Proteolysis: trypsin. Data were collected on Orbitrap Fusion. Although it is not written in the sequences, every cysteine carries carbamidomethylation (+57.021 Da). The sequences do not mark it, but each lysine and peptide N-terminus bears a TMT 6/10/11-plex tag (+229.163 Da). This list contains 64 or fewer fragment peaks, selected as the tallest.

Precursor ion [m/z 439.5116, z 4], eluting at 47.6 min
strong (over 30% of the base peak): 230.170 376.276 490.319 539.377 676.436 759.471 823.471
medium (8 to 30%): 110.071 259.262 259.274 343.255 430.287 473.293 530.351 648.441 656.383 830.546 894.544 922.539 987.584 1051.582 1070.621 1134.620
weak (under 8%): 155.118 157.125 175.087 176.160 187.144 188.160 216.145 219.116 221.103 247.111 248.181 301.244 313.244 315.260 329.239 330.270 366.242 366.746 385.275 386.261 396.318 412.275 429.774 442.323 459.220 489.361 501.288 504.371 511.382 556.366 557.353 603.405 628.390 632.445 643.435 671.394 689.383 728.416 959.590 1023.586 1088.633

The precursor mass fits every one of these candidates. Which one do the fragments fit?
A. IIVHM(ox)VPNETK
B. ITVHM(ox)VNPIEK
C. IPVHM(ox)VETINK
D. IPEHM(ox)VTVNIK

Candidate C. Matching b and y ions: 2 for A, 2 for B, 9 for C and 4 for D.

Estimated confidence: 99%
Ion assignments:
- 676.44: b4
- 823.47: b5
- 490.32: y2
- 376.28: y1
- 539.38: b3
- 759.47: b5-CH4SO
- 230.17: tag ion
- 343.26: b1
- 922.54: b6
- 110.07: immonium H
- 1051.58: b7
- 987.58: b7-CH4SO
- 473.29: y2-NH3
- 894.54: a6
- 1134.62: b8-H2O
- 648.44: a4
- 315.26: a1
- 511.38: a3
- 219.12: int. M(ox)V-CO
- 1088.63: b8-CH4SO
- 1023.59: a7
- 603.41: y3
- 247.11: int. M(ox)V